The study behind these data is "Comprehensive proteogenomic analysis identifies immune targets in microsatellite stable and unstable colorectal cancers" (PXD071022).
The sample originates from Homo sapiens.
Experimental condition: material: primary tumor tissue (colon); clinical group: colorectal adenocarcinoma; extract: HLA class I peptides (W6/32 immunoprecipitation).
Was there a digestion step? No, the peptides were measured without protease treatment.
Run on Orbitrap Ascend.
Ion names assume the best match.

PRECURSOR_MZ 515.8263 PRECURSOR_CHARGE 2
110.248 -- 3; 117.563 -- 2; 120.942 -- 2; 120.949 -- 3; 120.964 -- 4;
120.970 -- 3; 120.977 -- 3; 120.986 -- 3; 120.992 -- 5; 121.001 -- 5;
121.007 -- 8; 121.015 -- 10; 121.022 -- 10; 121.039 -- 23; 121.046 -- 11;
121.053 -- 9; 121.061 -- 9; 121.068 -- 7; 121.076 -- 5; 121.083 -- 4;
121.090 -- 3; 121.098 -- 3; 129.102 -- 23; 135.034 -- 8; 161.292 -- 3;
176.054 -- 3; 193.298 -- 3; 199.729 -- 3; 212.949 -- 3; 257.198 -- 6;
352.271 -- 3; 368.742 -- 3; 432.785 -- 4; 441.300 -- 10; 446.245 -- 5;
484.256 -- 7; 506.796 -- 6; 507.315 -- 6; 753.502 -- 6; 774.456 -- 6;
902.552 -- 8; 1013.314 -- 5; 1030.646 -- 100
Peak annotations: [(446.245, "y4"), (774.456, "y7"), (902.552, "y8"), (257.198, "b2"), (753.502, "b7"), (441.300, "b8++"), (352.271, "b3-H2O"), (368.742, "b7-NH3++"), (432.785, "b8-NH3++"), (507.315, "p-NH3++"), (1030.646, "p")]
Assignment: KKIKSPAKM
Match probability: 0.99
PTMs: none | Elemental formula: C46H87N13O11S | Error: +1.1 ppm | Cleavages seen: 5 of 8 | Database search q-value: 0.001 | Protein match: Regulator of G-protein signaling 5 (RGS5, O15539) | Taxon: Homo sapiens | Precursor neutral mass: 1029.638 Da | Order not shown by the fragments: I3-S5, P6-A7